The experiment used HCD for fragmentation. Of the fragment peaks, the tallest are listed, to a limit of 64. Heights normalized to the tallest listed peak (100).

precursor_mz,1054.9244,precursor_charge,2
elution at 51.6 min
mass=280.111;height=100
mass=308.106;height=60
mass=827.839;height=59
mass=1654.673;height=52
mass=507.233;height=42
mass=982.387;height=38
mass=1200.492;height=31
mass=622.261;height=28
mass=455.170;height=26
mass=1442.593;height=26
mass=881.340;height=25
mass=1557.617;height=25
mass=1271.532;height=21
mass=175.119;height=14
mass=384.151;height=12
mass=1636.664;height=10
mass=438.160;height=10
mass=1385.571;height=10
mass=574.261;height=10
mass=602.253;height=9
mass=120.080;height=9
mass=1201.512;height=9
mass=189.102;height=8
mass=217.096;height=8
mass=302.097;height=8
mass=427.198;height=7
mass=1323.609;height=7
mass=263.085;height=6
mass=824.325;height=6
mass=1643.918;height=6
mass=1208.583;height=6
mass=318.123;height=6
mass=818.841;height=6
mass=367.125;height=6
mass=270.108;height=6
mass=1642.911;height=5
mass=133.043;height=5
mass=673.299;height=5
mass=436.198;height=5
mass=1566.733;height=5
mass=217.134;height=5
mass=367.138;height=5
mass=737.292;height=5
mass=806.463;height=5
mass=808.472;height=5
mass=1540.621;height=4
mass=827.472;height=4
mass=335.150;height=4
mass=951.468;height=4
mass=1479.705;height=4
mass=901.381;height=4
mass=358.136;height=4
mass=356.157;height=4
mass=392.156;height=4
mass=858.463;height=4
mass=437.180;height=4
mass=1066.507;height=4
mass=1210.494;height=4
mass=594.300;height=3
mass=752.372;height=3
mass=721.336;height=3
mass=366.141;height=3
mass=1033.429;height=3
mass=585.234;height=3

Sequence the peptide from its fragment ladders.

The precursor appears at m/z 1054.9244 with charge 2+; its neutral mass is 2107.834 Da.

The y series goes from the C-terminus, and its starting value is water plus a proton (19.018):
y1 175.119: +156.101 = R
y2 335.150: +160.031 = C(+57.02)
y3 436.198: +101.048 = T
y4 507.233: +71.035 = A
y5 622.261: +115.028 = D
y6 737.292: +115.031 = D
y7 824.325: +87.033 = S
y8 881.340: +57.015 = G
y9 982.387: +101.047 = T
y11 1200.492: +218.105 = a gap consistent with A + F
y12 1271.532: +71.040 = A
y13 1385.571: +114.039 = N
y14 1442.593: +57.022 = G
y15 1557.617: +115.024 = a mass that would fit D
y16 1654.673: +97.056 = P
Subtracting the last y ion from MH+: 454.17 = residues not identified by this step

b series from the N-terminal end, starting value H+ (1.007):
b2 308.106: +307.099 = a gap consistent with C(+57.02) + F
b3 455.170: +147.064 = F

Partial sequence: [307.099]FP[115.024]GNA[218.105]TGSDDATC[Carbamidomethyl]R.

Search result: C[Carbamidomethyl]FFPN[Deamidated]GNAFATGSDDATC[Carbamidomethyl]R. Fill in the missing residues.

307.099: C[Carbamidomethyl]F, 307.099 by calculation
115.024: N[Deamidated], 115.027 by calculation
218.105: FA, 218.106 by calculation
Calculated mass 2107.836 Da; observed 2107.834 Da.

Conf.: almost certain, 99%
Ion assignments:
175.119 → y1
335.150 → y2
436.198 → y3
507.233 → y4
622.261 → y5
737.292 → y6
824.325 → y7
881.340 → y8
982.387 → y9
1200.492 → y11
1271.532 → y12
1385.571 → y13
1442.593 → y14
1557.617 → y15
1654.673 → y16
827.839 → y16++
901.381 → y17++
308.106 → b2
455.170 → b3
318.123 → y2-NH3
1636.664 → y16-H2O
818.841 → y16-H2O++
1210.494 → b11-H2O
133.043 → a1
280.111 → a2
270.108 → PN[Deamidated]G internal
302.097 → DDA internal
358.136 → N[Deamidated]GNA internal
384.151 → PN[Deamidated]GN internal
602.253 → PN[Deamidated]GNAF internal
120.080 → imm F